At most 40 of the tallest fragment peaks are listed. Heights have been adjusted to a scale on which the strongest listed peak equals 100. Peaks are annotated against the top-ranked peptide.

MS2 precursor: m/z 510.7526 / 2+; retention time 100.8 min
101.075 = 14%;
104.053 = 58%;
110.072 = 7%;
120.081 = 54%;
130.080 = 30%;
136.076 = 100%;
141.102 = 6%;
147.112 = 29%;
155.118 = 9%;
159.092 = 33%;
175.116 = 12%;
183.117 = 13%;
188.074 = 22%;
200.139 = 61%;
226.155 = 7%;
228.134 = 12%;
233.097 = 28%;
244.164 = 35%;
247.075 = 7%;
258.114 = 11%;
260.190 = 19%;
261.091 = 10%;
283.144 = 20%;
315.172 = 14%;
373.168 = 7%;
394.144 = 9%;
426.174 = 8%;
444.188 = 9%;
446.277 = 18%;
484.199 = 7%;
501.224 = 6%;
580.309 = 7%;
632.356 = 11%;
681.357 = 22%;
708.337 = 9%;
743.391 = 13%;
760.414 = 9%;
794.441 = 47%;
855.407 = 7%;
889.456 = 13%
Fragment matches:
104.053 immonium M
147.112 y1
159.092 immonium W
233.097 a2
261.091 b2
426.174 int. EQW-H2O
444.188 int. EQW
446.277 y3
501.224 int. QWW
632.356 y4
743.391 y5-NH3
760.414 y5
889.456 y6
Ranking: {"MEQWWLK": "98%"}
Precursor mass error: +0.8 ppm; Protein's organism: Gallus gallus; Precursor neutral mass: 1019.491 Da; Peptide ends: one end was not made by the enzyme

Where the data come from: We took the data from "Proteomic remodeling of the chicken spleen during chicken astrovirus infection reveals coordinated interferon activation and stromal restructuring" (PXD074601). Sample species: Gallus gallus. The sample: strain: specific-pathogen-free White Leghorn; material: spleen; time: 4 days post-infection. Protein cleavage by trypsin. Data acquired on Q Exactive.